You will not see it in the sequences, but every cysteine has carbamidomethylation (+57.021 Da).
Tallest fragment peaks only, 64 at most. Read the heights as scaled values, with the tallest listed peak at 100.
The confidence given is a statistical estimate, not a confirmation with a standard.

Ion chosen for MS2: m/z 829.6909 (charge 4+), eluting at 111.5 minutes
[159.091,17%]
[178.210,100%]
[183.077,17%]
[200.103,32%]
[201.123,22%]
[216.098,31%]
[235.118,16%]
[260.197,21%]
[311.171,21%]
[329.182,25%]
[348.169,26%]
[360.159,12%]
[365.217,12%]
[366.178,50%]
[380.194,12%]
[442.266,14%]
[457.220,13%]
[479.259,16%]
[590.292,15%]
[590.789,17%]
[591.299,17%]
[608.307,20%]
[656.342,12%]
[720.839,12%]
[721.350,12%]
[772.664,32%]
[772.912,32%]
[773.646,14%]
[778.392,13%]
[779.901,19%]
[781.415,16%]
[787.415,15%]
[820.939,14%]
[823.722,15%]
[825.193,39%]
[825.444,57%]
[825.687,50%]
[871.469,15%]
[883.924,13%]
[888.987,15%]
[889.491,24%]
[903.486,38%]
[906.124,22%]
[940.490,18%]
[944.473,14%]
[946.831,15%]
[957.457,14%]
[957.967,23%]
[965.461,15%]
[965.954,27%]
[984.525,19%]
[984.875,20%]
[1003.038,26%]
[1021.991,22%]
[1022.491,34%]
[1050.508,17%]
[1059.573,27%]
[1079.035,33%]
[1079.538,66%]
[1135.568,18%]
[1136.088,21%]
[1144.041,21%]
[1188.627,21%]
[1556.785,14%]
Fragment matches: 201.123 -> a2 | 260.197 -> y2 | 348.169 -> b3-H2O | 366.178 -> b3 | 380.194 -> internal-HLE | 479.259 -> b4 | 590.292 -> b5-H2O | 590.789 -> b10-H2O 2+ | 608.307 -> b5 | 656.342 -> b11 2+ | 772.664 -> y27 4+ | 772.912 -> y14-NH3 2+ | 781.415 -> y14 2+ | 825.193 -> parent-H2O 4+ | 825.444 -> y22 3+ | 888.987 -> y16 2+ | 889.491 -> y16 2+ iso1 | 903.486 -> y24 3+ | 1003.038 -> y18 2+ | 1059.573 -> y19 2+
Leading candidate: EVHLEPHVQEIEVSKMFSEPARADIALLK
P(correct): 0.90
Not ruled out: -
Modified residues: none
Chemical formula: C148H239N39O45S
Calculated monoisotopic mass: 3314.7333 Da
Cleavages seen: 10 of 28
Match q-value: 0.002
Measured neutral mass: 3314.734 Da

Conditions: The sample originates from Macaca mulatta. Experimental condition: material: depleted plasma; health: cortical injury of primary motor cortex; time: 14 days after injury (before second infusion). The digestion used trypsin. How were the spectra acquired? On Orbitrap Fusion Lumos, using HCD.